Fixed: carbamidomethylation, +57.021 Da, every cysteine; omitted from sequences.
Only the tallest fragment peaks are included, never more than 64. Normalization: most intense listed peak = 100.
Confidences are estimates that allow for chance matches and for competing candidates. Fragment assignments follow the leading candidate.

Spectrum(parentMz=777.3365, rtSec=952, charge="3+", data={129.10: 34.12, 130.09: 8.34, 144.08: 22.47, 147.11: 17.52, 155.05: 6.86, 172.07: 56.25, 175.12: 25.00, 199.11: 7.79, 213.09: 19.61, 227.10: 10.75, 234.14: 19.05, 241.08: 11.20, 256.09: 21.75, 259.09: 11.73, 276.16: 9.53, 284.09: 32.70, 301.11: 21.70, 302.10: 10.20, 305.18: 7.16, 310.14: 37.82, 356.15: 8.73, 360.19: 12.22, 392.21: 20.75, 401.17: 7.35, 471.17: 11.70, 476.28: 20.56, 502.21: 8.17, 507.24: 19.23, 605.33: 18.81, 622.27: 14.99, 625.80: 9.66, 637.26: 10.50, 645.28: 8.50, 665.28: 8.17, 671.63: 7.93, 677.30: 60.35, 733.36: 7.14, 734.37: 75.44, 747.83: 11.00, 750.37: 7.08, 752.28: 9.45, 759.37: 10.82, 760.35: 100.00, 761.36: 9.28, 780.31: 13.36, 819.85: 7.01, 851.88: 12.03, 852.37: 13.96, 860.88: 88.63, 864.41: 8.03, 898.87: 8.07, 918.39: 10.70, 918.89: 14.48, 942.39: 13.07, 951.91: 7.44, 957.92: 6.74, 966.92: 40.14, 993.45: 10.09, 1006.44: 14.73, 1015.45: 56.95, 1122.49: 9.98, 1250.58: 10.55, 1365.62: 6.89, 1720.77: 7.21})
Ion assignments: [(129.10, "y(1)-H2O"), (130.09, "y(1)-NH3"), (144.08, "a(1)"), (147.11, "y(1)"), (172.07, "b(1)"), (199.11, "int(EP-CO)"), (213.09, "int(PD)"), (227.10, "int(EP)"), (234.14, "y(2)"), (241.08, "int(EE-H2O)"), (259.09, "int(EE)"), (284.09, "b(2)-NH3"), (301.11, "b(2)"), (305.18, "y(3)"), (310.14, "int(PPD)"), (356.15, "int(PEE)"), (392.21, "y(4)"), (471.17, "int(DPEE)"), (502.21, "int(EEDK)"), (507.24, "y(5)"), (622.27, "y(6)"), (625.80, "y(11)^2+"), (665.28, "int(PPDPEE)"), (677.30, "y(18)^3+"), (747.83, "y(13)^2+"), (750.37, "y(7)"), (851.88, "y(15)-H2O^2+"), (852.37, "y(15)-NH3^2+"), (860.88, "y(15)^2+"), (864.41, "y(8)"), (918.39, "y(16)^2+"), (918.89, "y(16)^2+ M+1"), (957.92, "y(17)-H2O^2+"), (966.92, "y(17)^2+"), (993.45, "y(9)"), (1006.44, "y(18)-H2O^2+"), (1015.45, "y(18)^2+"), (1122.49, "y(10)"), (1250.58, "y(11)"), (1365.62, "y(12)"), (1720.77, "y(15)")]
Proposed peptide: (+43.01)-QEPPDPEEDKEENKDDSASK, firm, 99%
Calculated monoisotopic mass: 2328.9830 Da
Mass error: +2.0 ppm
Protein match: Methyl-CpG-binding domain protein 1 (MBD1, Q9UIS9)
Taxon: Homo sapiens

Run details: The sample was taken from Homo sapiens. Protease for the digest: trypsin. Ions fragmented via HCD.